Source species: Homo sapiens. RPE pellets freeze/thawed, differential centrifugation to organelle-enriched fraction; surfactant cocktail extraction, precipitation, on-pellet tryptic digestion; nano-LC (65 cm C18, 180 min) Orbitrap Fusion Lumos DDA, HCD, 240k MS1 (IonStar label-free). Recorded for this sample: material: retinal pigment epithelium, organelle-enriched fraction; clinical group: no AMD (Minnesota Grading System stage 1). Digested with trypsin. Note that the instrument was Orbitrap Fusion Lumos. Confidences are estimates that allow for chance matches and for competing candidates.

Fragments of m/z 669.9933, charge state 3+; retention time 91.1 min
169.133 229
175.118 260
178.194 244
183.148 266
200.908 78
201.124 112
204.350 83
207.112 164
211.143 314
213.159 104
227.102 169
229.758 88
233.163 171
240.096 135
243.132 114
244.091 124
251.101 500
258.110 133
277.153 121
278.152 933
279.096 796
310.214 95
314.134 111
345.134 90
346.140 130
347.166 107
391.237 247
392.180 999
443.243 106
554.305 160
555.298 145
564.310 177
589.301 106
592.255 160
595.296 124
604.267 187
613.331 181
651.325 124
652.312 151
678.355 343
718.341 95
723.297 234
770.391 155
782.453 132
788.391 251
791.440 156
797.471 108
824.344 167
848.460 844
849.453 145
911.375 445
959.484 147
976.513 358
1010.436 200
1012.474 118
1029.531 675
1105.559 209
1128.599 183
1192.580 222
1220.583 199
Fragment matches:
- 592.26: y(5)+
- 723.30: y(6)+ +M
- 824.34: y(7)+ +T
- 911.38: y(8)+ +S
- 1010.44: y(9)+ +V
- 1220.58: y(11)+ +PL
- 347.17: b(3)+ +FAQ
- 604.27: b(5)+ +EQ
- 788.39: b(7)+ +IA
- 770.39: b(7)-H2O+
Interpretation: FAQEQIAPLVSTMDENSK - 0.90
Modifications: none; Intensity explained: 15%; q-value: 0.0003; Source protein: Short/branched chain specific acyl-CoA dehydrogenase, mitochondrial (ACADSB, P45954); Position in protein: 71-88; Species: Homo sapiens; Neutral mass: 2006.958 Da; Order not shown by the fragments: F1-Q3, E4-Q5, I6-A7, P8-L9, D14-K18